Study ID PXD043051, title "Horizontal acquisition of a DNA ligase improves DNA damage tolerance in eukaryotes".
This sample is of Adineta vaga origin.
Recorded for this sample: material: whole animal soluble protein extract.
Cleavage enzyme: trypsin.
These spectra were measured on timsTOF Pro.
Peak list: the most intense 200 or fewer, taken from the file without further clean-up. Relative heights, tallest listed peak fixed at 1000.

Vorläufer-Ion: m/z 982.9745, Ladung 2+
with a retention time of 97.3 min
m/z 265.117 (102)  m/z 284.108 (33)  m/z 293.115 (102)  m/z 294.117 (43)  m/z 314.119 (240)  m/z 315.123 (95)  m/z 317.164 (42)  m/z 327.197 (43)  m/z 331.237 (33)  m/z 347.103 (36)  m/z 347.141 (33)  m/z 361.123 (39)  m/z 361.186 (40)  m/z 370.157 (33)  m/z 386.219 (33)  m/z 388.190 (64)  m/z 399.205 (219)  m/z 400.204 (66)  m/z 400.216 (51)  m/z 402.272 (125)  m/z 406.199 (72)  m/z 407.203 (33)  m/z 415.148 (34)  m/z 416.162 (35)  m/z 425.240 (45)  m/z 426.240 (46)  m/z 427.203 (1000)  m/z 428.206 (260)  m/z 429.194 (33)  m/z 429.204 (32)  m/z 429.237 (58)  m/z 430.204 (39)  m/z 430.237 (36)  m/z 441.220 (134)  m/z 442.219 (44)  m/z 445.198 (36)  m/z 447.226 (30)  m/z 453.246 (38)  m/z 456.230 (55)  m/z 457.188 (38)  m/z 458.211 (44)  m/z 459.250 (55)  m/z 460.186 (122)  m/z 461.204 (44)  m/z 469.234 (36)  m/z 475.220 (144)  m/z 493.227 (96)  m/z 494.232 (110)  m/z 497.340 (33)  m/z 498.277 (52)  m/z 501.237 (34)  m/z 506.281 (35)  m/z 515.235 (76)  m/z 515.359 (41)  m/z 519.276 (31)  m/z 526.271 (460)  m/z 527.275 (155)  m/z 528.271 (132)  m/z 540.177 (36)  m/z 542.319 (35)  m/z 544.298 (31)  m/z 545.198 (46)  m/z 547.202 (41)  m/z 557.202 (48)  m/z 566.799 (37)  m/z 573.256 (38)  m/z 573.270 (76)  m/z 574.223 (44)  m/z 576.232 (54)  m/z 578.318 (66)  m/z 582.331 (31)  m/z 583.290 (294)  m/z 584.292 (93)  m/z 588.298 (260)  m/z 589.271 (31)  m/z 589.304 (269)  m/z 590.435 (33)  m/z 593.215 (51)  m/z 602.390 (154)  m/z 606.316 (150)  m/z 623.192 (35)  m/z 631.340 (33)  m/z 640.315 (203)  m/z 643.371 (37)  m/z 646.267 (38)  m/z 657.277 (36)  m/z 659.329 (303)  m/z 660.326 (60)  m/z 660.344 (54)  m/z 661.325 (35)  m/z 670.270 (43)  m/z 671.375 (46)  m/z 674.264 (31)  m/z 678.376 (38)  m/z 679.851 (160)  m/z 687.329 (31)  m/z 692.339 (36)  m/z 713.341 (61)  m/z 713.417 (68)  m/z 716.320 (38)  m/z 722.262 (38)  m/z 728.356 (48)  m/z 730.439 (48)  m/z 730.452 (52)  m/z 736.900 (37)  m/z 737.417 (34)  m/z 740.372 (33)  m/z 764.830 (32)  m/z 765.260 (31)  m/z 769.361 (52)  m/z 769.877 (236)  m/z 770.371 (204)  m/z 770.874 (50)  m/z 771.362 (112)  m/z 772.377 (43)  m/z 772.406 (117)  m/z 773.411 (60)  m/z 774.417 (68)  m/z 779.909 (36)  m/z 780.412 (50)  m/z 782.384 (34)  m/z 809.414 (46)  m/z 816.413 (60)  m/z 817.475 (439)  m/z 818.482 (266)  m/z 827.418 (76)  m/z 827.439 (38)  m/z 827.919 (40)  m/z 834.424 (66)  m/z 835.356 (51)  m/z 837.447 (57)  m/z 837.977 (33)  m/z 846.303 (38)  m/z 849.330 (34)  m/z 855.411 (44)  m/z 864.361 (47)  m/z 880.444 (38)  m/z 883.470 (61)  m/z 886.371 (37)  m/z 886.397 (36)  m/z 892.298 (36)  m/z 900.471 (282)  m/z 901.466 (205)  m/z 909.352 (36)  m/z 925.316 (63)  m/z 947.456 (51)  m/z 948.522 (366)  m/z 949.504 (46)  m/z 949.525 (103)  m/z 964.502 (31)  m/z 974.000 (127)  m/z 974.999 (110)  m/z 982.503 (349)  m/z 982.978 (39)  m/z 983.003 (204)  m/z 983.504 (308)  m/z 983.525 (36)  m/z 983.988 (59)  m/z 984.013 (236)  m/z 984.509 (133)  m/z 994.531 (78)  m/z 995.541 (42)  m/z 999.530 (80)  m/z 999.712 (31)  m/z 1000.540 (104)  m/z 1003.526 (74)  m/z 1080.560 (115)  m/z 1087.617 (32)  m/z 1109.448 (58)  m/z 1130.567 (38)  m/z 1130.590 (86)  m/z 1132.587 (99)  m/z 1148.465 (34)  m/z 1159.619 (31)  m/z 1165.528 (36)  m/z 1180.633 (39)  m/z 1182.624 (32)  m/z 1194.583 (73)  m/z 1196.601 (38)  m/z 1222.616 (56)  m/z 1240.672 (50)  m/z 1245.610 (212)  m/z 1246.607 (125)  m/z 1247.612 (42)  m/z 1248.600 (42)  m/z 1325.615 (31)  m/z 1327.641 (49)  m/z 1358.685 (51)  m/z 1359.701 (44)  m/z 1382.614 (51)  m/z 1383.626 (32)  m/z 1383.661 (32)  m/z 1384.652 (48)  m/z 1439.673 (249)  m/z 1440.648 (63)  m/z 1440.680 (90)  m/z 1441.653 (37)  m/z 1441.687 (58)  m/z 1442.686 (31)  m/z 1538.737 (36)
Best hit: C[Pyro-carbamidomethyl]AVIVGGMDMMSQSIALAK (70%)
Assignments: 427.203: b4, 526.271: b5, 817.475: y8, 948.522: y9, 583.290: b6, 818.482: y8 iso1, 428.206: b4 iso1, 1439.673: y14, 314.119: b3, 769.877: y15²⁺, 399.205: a4, 640.315: b7, 527.275: b5 iso1, 602.390: y6, 402.272: y4, 771.362: b8, 949.525: y9 iso1, 315.123: b3 iso1, 584.292: b6 iso1, 1440.680: y14 iso1, 1194.583: y11, 713.417: y7-NH3, 1441.687: y14 iso2, 730.452: y7, 498.277: a5, 515.359: y5, 982.978: precursor²⁺, 886.371: b9, 1538.737: y15, 1148.465: b11, 331.237: y3, 347.141: internal MSQ, 1325.615: y12, 1442.686: y14 iso3